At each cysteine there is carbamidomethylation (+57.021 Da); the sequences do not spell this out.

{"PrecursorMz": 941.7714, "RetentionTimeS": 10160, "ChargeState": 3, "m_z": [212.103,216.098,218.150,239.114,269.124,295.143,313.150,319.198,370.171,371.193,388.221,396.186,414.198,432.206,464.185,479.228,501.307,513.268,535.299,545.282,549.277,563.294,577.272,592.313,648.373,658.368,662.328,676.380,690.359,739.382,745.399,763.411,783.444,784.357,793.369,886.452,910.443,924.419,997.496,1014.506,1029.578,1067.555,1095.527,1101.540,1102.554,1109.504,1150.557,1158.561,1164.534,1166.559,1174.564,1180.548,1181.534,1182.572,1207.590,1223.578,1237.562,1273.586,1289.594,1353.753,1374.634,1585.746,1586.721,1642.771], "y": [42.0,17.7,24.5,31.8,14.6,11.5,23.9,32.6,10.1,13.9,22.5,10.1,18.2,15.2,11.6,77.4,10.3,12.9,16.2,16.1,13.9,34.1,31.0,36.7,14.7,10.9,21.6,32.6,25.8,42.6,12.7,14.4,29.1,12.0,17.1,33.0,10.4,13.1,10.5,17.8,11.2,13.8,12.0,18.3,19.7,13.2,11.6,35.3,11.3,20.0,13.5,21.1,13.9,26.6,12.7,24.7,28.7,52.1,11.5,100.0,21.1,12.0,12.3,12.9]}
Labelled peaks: -
Call: no peptide assigned
Precursor neutral mass: 2822.292 Da

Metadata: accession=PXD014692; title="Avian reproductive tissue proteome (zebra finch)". The specimen is from Taeniopygia guttata. Recorded for this sample: run type: fraction series; extract: RIPA buffer protein extract, SDS-PAGE in-gel tryptic digest. Proteolysis was carried out with trypsin. The peptide ions were fragmented by HCD; the mass spectrometer was Q Exactive.